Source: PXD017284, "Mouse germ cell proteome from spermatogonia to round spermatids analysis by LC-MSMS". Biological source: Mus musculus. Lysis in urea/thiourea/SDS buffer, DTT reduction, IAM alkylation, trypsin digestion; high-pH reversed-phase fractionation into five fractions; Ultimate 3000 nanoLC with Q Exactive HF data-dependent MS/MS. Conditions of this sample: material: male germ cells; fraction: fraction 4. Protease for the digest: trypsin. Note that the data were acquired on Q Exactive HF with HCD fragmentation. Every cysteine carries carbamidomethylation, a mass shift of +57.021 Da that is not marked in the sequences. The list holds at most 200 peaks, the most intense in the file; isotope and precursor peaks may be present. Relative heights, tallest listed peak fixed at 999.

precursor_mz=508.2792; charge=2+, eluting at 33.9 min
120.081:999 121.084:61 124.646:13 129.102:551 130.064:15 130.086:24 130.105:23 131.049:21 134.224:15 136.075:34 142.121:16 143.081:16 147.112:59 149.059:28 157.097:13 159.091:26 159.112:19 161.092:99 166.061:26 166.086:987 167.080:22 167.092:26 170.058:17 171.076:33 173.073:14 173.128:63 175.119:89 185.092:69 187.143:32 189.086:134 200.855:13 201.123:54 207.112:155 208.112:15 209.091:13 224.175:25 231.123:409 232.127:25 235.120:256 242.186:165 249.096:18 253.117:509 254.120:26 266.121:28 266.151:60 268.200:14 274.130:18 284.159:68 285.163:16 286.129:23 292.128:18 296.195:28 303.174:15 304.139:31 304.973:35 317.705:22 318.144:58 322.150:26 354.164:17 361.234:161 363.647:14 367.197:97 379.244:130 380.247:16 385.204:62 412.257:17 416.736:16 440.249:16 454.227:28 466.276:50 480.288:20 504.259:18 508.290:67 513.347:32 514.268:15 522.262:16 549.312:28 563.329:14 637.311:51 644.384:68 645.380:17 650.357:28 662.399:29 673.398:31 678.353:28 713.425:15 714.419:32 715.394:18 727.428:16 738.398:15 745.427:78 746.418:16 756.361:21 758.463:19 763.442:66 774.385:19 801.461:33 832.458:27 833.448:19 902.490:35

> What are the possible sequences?
IKHPSVTSF
Assignment confidence: very strong

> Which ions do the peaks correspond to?
120.081 -> imm. F | 121.084 -> imm. F+i | 157.097 -> PS-28 internal | 161.092 -> TS-28 internal | 166.086 -> y1 | 167.080 -> PS-18 internal | 171.076 -> TS-18 internal | 173.128 -> VT-28 internal | 185.092 -> PS internal | 189.086 -> TS internal | 201.123 -> VT internal | 224.175 -> b2-18 | 235.120 -> HP internal | 242.186 -> b2 | 253.117 -> y2 | 254.120 -> y2+i | 266.151 -> PSV-18 internal | 284.159 -> PSV internal | 285.163 -> PSV internal+i | 304.139 -> HPS-18 internal | 322.150 -> HPS internal | 354.164 -> y3 | 361.234 -> b3-18 | 379.244 -> b3 | 380.247 -> b3+i | 385.204 -> PSVT internal | 416.736 -> b8-18^2 | 563.329 -> b5 | 637.311 -> y6 | 644.384 -> b6-18 | 662.399 -> b6 | 745.427 -> b7-18 | 746.418 -> b7-17 | 756.361 -> y7-18 | 763.442 -> b7 | 774.385 -> y7 | 832.458 -> b8-18 | 833.448 -> b8-17

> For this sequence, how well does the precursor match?
Since the calculated m/z is 508.2822, the error works out to -5.9 ppm.